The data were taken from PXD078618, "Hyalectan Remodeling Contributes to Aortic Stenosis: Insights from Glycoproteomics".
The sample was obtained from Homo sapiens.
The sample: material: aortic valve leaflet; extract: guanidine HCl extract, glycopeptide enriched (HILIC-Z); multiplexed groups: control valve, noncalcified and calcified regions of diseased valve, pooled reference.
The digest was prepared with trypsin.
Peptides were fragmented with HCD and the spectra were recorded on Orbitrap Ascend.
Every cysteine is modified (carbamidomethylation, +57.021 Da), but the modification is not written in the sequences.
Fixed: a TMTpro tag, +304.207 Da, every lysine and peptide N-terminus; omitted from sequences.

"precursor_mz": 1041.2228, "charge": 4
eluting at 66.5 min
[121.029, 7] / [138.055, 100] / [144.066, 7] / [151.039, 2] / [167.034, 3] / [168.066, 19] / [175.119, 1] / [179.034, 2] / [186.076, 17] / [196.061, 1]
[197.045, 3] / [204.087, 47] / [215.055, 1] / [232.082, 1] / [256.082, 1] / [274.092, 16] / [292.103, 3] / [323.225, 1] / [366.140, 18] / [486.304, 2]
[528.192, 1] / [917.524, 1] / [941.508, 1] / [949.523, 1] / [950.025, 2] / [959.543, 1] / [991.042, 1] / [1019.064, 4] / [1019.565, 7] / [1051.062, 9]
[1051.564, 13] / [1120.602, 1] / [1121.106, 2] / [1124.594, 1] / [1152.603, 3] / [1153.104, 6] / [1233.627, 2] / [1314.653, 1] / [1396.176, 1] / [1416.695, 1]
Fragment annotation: 138.055 [HexNAc fragment] | 144.066 [HexNAc fragment] | 168.066 [HexNAc-2H2O] | 175.119 [y1] | 186.076 [HexNAc-H2O] | 204.087 [HexNAc] | 366.140 [HexHexNAc] | 486.304 [y4] | 528.192 [Hex2HexNAc] | 949.523 [Y0++] | 950.025 [Y0++ isotope] | 1051.062 [Y1++] | 1051.564 [Y1++ isotope] | 1124.594 [a8] | 1152.603 [b8] | 1233.627 [Y3++] | 1314.653 [Y4++]
Match: M[Oxidation]IENGSLSFLPTLR plus an N-glycan near 2264 Da; its composition is open - 90%
Measured neutral mass: 4160.862 Da